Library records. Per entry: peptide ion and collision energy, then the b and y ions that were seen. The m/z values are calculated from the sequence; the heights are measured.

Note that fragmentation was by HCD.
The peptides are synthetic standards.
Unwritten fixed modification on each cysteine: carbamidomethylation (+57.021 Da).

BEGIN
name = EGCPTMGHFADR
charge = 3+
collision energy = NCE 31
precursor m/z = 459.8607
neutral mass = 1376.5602
# 质荷比;相对强度;归属
175.1190;27.0;y1
181.0951;10.0;y3++
187.0713;2.0;b2
254.6293;2.0;y4++
290.1459;3.0;y2
323.1588;18.0;y5++
347.1020;7.0;b3
351.6695;23.0;y6++
361.1830;17.0;y3
417.1898;32.0;y7++
467.7136;49.0;y8++
508.2514;43.0;y4
516.2400;100.0;y9++
596.2553;4.0;y10++
645.3104;16.0;y5
702.3318;50.0;y6
833.3723;40.0;y7
934.4200;27.0;y8
1031.4728;4.0;y9
END

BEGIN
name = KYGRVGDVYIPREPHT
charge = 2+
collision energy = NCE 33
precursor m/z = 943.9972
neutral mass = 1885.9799
# 质荷比;相对强度;归属
120.0655;3.0;y1
257.1244;29.0;y2
292.1656;7.0;b2
354.1772;39.0;y3
483.2198;3.0;y4
505.2881;23.0;b4
519.7720;8.0;b9++
661.3780;4.0;b6
702.8909;25.0;b12++
736.3737;35.0;y6
767.4122;25.0;b13++
776.4050;100.0;b7
798.4181;5.0;y14++
815.9387;4.0;b14++
849.4577;10.0;y7
875.4734;8.0;b8
879.9497;7.0;y15++
884.4681;31.0;b15++
END

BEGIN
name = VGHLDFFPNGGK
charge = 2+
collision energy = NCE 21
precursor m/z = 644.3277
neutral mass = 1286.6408
# 质荷比;相对强度;归属
147.1128;2.0;y1
204.1343;1.0;y2
261.1557;3.0;y3
294.1561;31.0;b3
375.1987;2.0;y4
407.2401;24.0;b4
472.2514;21.0;y5
522.2671;13.0;b5
566.2827;100.0;y10++
594.7935;25.0;y11++
619.3198;12.0;y6
669.3355;9.0;b6
766.3882;14.0;y7
816.4039;16.0;b7
881.4152;31.0;y8
994.4993;22.0;y9
1027.4996;2.0;b9
1084.5210;1.0;b10
1141.5425;1.0;b11
END

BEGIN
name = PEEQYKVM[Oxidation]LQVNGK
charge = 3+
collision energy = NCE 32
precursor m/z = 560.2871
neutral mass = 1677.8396
# 质荷比;相对强度;归属
147.1128;43.5;y1
204.1343;43.5;y2
227.1026;100.0;b2
318.1772;52.2;y3
356.1452;30.4;b3
417.2456;39.1;y4
437.7189;17.4;b7++
452.7497;8.7;y8++
484.2038;26.1;b4
516.7972;8.7;y9++
545.3042;26.1;y5
598.3288;30.4;y10++
631.8079;8.7;b10++
647.2672;30.4;b5
658.3882;34.8;y6
662.3581;13.0;y11++
726.8794;87.0;y12++
775.3621;17.4;b6
791.4007;82.6;y13++
805.4236;34.8;y7
904.4921;26.1;y8
END

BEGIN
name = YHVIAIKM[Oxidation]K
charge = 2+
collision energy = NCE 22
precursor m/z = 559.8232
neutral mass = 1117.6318
# 质荷比;相对强度;归属
147.1128;11.0;y1
257.1446;1.0;b4++
294.1482;11.0;y2
301.1295;100.0;b2
400.1979;52.0;b3
422.2432;6.0;y3
478.2915;31.0;y8++
513.2820;14.0;b4
535.3272;8.0;y4
584.3191;9.0;b5
606.3643;22.0;y5
697.4032;11.0;b6
719.4484;48.0;y6
818.5168;68.0;y7
825.4981;6.0;b7
END

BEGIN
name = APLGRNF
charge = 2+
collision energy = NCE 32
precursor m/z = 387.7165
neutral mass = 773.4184
# 质荷比;相对强度;归属
166.0863;6.0;y1
169.0972;11.0;b2
280.1292;2.0;y2
352.1979;28.0;y6++
436.2303;2.0;y3
493.2518;61.0;y4
606.3358;100.0;y5
703.3886;16.0;y6
END

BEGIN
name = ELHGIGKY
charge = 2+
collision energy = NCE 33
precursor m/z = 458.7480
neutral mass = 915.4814
# 质荷比;相对强度;归属
182.0812;100.0;y1
243.1339;7.0;b2
310.1761;14.0;y2
337.6847;68.0;y6++
367.1976;18.0;y3
368.2110;15.0;b7++
380.1928;23.0;b3
394.2267;5.0;y7++
437.2143;31.0;b4
480.2816;9.0;y4
537.3031;36.0;y5
550.2984;12.0;b5
607.3198;11.0;b6
674.3621;35.0;y6
735.4148;13.0;b7
END

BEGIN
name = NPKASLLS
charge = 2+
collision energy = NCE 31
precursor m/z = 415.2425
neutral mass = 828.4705
# 质荷比;相对强度;归属
106.0499;70.0;y1
212.1030;7.0;b2
219.1339;23.0;y2
306.1792;2.0;b6++
340.1979;10.0;b3
411.2350;19.0;b4
498.2671;30.0;b5
611.3511;100.0;b6
724.4352;9.0;b7
END